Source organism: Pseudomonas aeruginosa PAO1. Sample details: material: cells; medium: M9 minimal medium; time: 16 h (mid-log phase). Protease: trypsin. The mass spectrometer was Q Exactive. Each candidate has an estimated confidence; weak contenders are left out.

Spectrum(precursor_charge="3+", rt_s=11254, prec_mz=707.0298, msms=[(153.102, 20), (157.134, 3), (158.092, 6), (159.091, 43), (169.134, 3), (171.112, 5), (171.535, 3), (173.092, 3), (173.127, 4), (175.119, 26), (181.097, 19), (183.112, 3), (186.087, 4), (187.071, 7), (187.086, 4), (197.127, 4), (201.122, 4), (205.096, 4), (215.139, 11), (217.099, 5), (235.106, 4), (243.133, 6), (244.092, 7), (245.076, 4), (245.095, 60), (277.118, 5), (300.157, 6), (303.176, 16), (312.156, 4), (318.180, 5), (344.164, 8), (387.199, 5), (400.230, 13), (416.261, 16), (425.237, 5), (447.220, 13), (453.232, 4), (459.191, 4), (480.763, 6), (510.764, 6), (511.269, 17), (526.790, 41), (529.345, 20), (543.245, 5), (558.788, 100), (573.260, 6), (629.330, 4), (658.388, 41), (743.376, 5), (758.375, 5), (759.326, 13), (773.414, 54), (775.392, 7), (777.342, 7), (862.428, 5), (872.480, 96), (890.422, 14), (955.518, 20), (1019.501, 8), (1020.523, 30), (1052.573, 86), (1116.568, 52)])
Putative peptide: FGLEGGESLIPM(+15.99)VDEIIQR
Match probability: 99%
Elemental formula: C93H151N23O31S
Calculated mass: 2118.0667 Da
Precursor error: +0.4 ppm
Intensity explained: 76%
Cleavages seen: 13 of 18
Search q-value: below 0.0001
Source protein: 2-oxoglutarate dehydrogenase E1 component (sucA, Q9I3D3)
Position in protein: 233-251
Taxon: Pseudomonas aeruginosa
Observed mass: 2118.068 Da
Identified fragments: {"y1-NH3+": 158.092, "internal GL": 171.112, "internal SL-CO": 173.127, "y1+": 175.119, "internal SL-H2O": 183.112, "internal EG": 187.071, "b2-H2O+": 187.086, "internal SL": 201.122, "b2+": 205.096, "internal LE-CO": 215.139, "internal PM(+15.99)-CO": 217.099, "internal LE": 243.133, "internal EGG": 244.092, "internal DE": 245.076, "internal PM(+15.99)": 245.095, "internal GLE": 300.157, "y2+": 303.176, "b3+": 318.180, "internal PM(+15.99)V": 344.164, "y3+": 416.261, "b4+": 447.220, "internal PM(+15.99)VD": 459.191, "y9-CH4SO++": 526.790, "y4+": 529.345, "y9++": 558.788, "y5+": 658.388, "b8-H2O+": 759.326, "y6+": 773.414, "b8+": 777.342, "a9+": 862.428, "y7+": 872.480, "b9+": 890.422, "y8-CH4SO+": 955.518, "y9-CH4SO+": 1052.573, "y9+": 1116.568}